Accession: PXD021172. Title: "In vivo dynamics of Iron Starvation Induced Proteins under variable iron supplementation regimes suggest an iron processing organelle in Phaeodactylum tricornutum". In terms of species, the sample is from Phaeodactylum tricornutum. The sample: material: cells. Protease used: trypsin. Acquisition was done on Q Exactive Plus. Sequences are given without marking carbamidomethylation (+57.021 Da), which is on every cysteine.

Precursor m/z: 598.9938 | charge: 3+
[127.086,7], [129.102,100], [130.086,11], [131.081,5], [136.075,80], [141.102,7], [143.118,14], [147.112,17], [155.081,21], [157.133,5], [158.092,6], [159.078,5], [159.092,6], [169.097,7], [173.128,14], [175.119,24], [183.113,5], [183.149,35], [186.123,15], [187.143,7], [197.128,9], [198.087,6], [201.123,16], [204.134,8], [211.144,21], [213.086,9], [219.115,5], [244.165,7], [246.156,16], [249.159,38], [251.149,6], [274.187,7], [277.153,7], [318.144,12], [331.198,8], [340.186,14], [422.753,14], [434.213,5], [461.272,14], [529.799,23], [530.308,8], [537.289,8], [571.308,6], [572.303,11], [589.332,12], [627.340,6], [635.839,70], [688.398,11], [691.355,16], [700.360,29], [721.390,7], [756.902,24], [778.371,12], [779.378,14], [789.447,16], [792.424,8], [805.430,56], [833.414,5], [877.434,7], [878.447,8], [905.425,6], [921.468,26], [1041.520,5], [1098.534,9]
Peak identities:
- 175.119: y1
- 422.753: y7^2
- 529.799: y9^2
- 635.839: y11^2
- 700.360: y12^2
- 756.902: y13^2
- 805.430: y14^2
- 537.289: y14^3
- 186.123: b2
- 158.092: y1-NH3
- 691.355: y12-H2O^2
- 169.097: b2-NH3
- 340.186: internal PLE
Candidate sequences: {"GKPLEPDVDLEAISRR": "90%"}
Molecular formula: C77H131N23O26
Calculated monoisotopic mass: 1793.9636 Da
Matched intensity: 30%
Neutral mass: 1793.960 Da